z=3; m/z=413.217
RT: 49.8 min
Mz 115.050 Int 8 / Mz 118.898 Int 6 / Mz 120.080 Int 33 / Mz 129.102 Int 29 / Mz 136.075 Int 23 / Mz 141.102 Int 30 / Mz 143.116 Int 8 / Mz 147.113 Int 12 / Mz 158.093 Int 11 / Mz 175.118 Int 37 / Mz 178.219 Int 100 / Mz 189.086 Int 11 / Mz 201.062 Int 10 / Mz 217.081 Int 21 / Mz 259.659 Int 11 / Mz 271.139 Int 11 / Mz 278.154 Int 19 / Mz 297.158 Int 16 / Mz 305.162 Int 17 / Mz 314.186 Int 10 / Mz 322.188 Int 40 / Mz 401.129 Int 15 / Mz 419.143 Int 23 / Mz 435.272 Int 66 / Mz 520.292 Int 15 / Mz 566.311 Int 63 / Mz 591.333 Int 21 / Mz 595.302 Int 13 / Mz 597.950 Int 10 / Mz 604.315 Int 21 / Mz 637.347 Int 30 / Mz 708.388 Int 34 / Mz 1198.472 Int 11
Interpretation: ASEK[GG]AAMLFR (confidence 0.99)
Mods: a diglycine remnant of ubiquitin on K4
Chemical formula: C53H88N16O16S
Theoretical neutral mass: 1236.6285 Da
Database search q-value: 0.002
Order not fixed by the main ion series: A1-K4
Fragment ions: 120.08 -> immonium F | 158.09 -> y1-NH3+ | 175.12 -> y1+ | 189.09 -> int(SE-CO) | 217.08 -> int(SE) | 305.16 -> y2-NH3+ | 322.19 -> y2+ | 435.27 -> y3+ | 566.31 -> y4+ | 637.35 -> y5+ | 708.39 -> y6+

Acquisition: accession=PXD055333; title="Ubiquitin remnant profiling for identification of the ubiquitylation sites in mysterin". Species of origin: Homo sapiens. Experimental condition: strain: HEK293T; material: cells; genotype: mysterin RING finger and RZ finger mutant (H4014N/H4509A) overexpression; extract: K-ε-GG ubiquitin remnant peptide enrichment. The digesting enzyme was trypsin. MS instrument: Orbitrap Fusion Lumos | fragmentation: HCD.